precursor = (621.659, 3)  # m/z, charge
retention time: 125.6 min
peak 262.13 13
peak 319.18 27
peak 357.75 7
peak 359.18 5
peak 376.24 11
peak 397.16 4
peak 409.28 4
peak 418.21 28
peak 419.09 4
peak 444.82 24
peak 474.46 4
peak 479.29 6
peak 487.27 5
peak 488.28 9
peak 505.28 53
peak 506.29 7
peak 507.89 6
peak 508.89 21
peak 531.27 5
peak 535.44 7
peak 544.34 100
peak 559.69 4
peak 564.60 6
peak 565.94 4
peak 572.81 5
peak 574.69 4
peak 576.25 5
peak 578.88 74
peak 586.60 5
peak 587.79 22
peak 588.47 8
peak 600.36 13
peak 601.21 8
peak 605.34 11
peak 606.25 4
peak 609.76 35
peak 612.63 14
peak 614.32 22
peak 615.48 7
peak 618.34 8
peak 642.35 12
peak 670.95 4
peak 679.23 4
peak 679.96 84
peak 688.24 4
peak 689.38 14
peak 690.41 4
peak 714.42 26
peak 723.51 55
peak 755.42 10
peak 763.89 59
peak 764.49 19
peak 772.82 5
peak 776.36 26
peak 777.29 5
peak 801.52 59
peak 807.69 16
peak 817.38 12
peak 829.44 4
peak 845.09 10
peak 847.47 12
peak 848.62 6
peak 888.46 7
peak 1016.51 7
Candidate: [+229.1629]-LSEEEAQASAISVGSR (prob. 0.99)
PTMs: a TMT 6/10/11-plex tag on the N-terminus
Elemental formula: C74[13C]4H132N21[15N]O30
Calculated mass: 1861.9584 Da
Explained intensity: 78%
Backbone bonds with an ion: 12 of 15
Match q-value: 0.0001
Measured neutral mass: 1861.955 Da
Order not shown by the fragments: L1-E4
Fragment ions: b8 2+ = 544.34, b11 2+ = 679.96, b9-H2O 2+ = 578.88, b14 2+ = 801.52, b13-H2O 2+ = 763.89, b12 2+ = 723.51, y5 = 505.28, y4 = 418.21, y3 = 319.18, y8 = 776.36, b12-H2O 2+ = 714.42, b6 2+ = 444.82, b9 2+ = 587.79, b10-H2O 2+ = 614.32, b7 2+ = 508.89, y7 = 689.38, y2 = 262.13, y6-H2O = 600.36, b5 = 817.38, y9 = 847.47, b15 2+ = 845.09, y10 2+ or y5-NH3 = 488.28, y12 2+ = 588.47, y6 = 618.34, y5 13C = 506.29, b6 = 888.46, b7 = 1016.51, y9 13C = 848.62, y10-H2O 2+ = 479.29, y8 13C = 777.29, a3 = 531.27, y5-H2O = 487.27, y7 13C = 690.41, y4 13C = 419.09, y9-H2O = 829.44

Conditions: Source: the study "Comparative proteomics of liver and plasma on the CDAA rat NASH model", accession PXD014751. organism=Rattus norvegicus. Sample conditions: strain: Han Wistar (RjHan:WI); time: 12 weeks on diet; diet: CDAA and CSAA animals mixed in one TMT plex. The proteins were cleaved with trypsin. The spectra come from Orbitrap Fusion Lumos, and fragmentation was by CID. MS2 resolution: low (0.5 m/z tolerance).